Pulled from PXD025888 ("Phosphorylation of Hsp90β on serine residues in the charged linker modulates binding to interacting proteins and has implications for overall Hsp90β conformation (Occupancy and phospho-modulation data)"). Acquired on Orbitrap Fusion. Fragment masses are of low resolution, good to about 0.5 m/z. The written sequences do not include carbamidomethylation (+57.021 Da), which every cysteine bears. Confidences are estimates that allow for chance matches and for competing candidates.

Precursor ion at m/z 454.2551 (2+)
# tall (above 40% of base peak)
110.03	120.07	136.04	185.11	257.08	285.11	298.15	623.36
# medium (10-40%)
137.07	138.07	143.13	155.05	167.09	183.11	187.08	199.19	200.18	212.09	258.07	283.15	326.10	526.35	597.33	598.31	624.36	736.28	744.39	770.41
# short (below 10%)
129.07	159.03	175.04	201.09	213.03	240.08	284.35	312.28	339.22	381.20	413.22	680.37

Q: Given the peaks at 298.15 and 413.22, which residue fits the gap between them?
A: The two peaks differ by 115.07; this matches aspartate (D), residue mass 115.03.

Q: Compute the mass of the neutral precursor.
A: The calculation (m/z − 1.00728) × 2 returns 906.496 Da.

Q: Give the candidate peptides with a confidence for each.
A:
#1 HFPLDLR(+10.01) (99%)

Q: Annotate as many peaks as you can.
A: {"immonium F": 120.07, "y1-H2O": 167.09, "y1": 185.11, "a2": 257.08, "b2": 285.11, "y2": 298.15, "y5 2+": 312.28, "y3": 413.22, "y4": 526.35, "y5": 623.36, "y5 isotope": 624.36, "y6": 770.41}